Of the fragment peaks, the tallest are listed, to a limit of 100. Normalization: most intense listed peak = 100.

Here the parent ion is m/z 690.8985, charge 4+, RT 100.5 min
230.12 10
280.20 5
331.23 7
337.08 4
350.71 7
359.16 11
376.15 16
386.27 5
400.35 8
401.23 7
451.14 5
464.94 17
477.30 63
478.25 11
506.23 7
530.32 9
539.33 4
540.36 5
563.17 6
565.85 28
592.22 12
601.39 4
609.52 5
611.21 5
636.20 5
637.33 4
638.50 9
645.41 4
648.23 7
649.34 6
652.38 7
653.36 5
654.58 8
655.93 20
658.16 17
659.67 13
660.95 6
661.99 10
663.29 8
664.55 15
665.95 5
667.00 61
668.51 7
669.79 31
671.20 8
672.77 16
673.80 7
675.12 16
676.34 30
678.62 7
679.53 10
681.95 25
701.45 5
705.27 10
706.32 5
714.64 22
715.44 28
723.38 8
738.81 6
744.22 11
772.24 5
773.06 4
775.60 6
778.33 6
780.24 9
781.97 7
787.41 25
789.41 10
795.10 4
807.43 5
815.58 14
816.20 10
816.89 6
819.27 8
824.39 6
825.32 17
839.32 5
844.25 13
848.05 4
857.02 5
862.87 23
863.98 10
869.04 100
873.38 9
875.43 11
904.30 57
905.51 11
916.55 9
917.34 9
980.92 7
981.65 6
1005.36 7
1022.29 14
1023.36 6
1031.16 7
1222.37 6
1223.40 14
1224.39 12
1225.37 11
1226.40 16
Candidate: (tmt)-K(tmt)LVESDSDINANK(tmt)EELLR (prob. 99%)
Mods: a TMT 6/10/11-plex tag on the N-terminus, a TMT 6/10/11-plex tag on K1 and a TMT 6/10/11-plex tag on K13 | Elemental formula: C111[13C]12H209N28[15N]3O39 | Error: +0.4 ppm | Bond coverage: 7 of 17 | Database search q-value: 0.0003 | Protein: Neuron navigator 1 (NAV1, Q8NEY1) | Residues whose order the peaks leave open: K1-L2, S5-D8, N10-E14, E15-L16, L17-R18
Assigned peaks:
- y10^3, 477.30
- b8^2, 667.00
- b6^2 or y7^2, 565.85
- b9-H2O^2 or y10^2, 714.64
- b4^2, 464.94
- b16^3, 825.32
- y12^2 or b11^2, 816.20
- y14^2, 917.34
- y4, 530.32
- y13^2 or b12^2, 873.38
- b9^2, 723.38
- y16^2, 1031.16
- y15^2, 981.65

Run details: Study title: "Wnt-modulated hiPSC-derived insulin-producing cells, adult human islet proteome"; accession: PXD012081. This one is from Homo sapiens. Enzyme used for proteolysis: trypsin. Spectra were recorded on Orbitrap Fusion using CID fragmentation. MS2 resolution: low (0.5 m/z tolerance).